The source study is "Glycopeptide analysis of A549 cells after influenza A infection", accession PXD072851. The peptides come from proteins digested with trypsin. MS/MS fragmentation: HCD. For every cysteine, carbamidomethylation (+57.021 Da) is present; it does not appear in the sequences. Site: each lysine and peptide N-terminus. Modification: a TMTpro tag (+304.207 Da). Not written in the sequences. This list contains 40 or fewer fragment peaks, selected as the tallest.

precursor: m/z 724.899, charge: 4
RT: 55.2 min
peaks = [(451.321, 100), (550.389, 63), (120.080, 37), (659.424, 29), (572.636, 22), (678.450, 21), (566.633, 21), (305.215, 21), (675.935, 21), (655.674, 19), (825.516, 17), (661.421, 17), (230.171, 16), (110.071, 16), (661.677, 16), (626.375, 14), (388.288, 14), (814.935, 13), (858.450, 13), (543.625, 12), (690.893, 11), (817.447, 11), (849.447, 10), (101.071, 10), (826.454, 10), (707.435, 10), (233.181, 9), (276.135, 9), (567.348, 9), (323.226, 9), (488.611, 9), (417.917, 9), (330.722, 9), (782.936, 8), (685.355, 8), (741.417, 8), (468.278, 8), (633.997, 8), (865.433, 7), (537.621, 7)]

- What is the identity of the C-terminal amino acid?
  Lysine (K)

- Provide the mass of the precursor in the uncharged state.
  First m/z − 1.00728, then × 4: 2895.567 Da.

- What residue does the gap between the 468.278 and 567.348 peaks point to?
  The peaks are 99.070 apart, matching valine (V) with residue mass 99.068.

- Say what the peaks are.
  101.071 = Q immonium; 110.071 = H immonium; 120.080 = F immonium; 276.135 = FQ internal; 305.215 = intact tag; 417.917 = b5+++; 451.321 = y1; 468.278 = b1; 543.625 = b8+++; 550.389 = y2; 567.348 = b2; 572.636 = b9+++; 626.375 = b5++; 633.997 = b11+++; 661.421 = y3-NH3; 678.450 = y3; 690.893 = b6++; 741.417 = b7++; 814.935 = b8++; 825.516 = y4; 849.447 = b9-H2O++; 858.450 = b9++

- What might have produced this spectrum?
  1. YVHKDETM[Oxidation]SPSTAFQVK (99%)

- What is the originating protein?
  Contactin-1 (CNTN1, Q12860, Homo sapiens), residues 767 to 783.

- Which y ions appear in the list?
  y1, y2, y3 and y4.